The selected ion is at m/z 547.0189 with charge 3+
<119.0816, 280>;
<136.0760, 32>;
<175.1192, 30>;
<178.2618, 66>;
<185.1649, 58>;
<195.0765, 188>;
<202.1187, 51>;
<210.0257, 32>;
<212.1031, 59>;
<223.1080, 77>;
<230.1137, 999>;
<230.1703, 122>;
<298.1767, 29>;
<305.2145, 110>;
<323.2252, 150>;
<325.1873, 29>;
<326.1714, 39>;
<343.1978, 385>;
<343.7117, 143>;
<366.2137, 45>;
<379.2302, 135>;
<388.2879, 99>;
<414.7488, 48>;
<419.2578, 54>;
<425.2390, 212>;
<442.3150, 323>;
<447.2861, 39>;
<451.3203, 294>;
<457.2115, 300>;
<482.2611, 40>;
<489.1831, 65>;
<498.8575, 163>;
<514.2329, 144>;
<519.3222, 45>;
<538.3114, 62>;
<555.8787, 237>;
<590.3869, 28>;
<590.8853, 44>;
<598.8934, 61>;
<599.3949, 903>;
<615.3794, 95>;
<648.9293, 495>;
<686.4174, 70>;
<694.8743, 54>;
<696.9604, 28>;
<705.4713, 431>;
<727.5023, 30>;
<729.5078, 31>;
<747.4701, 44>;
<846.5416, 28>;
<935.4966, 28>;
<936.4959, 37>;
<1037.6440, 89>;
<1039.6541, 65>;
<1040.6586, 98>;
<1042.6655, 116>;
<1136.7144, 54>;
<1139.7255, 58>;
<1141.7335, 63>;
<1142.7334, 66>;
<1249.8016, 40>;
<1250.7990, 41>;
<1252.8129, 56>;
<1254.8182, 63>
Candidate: TQLVSNLK(tmtpro)K(tmtpro) (prob. 99%)
Modified residues: a TMTpro tag on K8 and a TMTpro tag on K9
Calculated mass: 1638.0325 Da
Mass error: +1.4 ppm
Explained intensity: 58%
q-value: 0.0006
Source protein: Aspartate aminotransferase, mitochondrial (Got2, P05202)
Neutral mass: 1638.035 Da
Annotated peaks:
<119.0816, 280> unknown;
<136.0760, 32> unknown;
<175.1192, 30> unknown;
<178.2618, 66> unknown;
<185.1649, 58> unknown;
<195.0765, 188> unknown;
<202.1187, 51> a2+;
<210.0257, 32> unknown;
<212.1031, 59> b2-H2O+;
<223.1080, 77> unknown;
<230.1137, 999> b2+;
<230.1703, 122> unknown;
<298.1767, 29> unknown;
<305.2145, 110> tag ion;
<323.2252, 150> unknown;
<325.1873, 29> b3-H2O+;
<326.1714, 39> b3-NH3+;
<343.1978, 385> b3+;
<343.7117, 143> unknown;
<366.2137, 45> unknown;
<379.2302, 135> unknown;
<388.2879, 99> unknown;
<414.7488, 48> unknown;
<419.2578, 54> unknown;
<425.2390, 212> b4-NH3+;
<442.3150, 323> y2++;
<447.2861, 39> unknown;
<451.3203, 294> y1+;
<457.2115, 300> unknown;
<482.2611, 40> unknown;
<489.1831, 65> unknown;
<498.8575, 163> y3++;
<514.2329, 144> unknown;
<519.3222, 45> unknown;
<538.3114, 62> unknown;
<555.8787, 237> y4++;
<590.3869, 28> y5-H2O++;
<590.8853, 44> y5-NH3++;
<598.8934, 61> unknown;
<599.3949, 903> y5++;
<615.3794, 95> unknown;
<648.9293, 495> y6++;
<686.4174, 70> unknown;
<694.8743, 54> unknown;
<696.9604, 28> y7-NH3++;
<705.4713, 431> y7++;
<727.5023, 30> unknown;
<729.5078, 31> unknown;
<747.4701, 44> SNLK(tmtpro) internal;
<846.5416, 28> unknown;
<935.4966, 28> unknown;
<936.4959, 37> unknown;
<1037.6440, 89> unknown;
<1039.6541, 65> unknown;
<1040.6586, 98> unknown;
<1042.6655, 116> unknown;
<1136.7144, 54> unknown;
<1139.7255, 58> unknown;
<1141.7335, 63> unknown;
<1142.7334, 66> unknown;
<1249.8016, 40> unknown;
<1250.7990, 41> unknown;
<1252.8129, 56> unknown;
<1254.8182, 63> unknown

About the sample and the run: Material from Mus musculus was analysed. Recorded for this sample: material: heart. Digestion: trypsin. These are HCD spectra acquired on Orbitrap Fusion Lumos.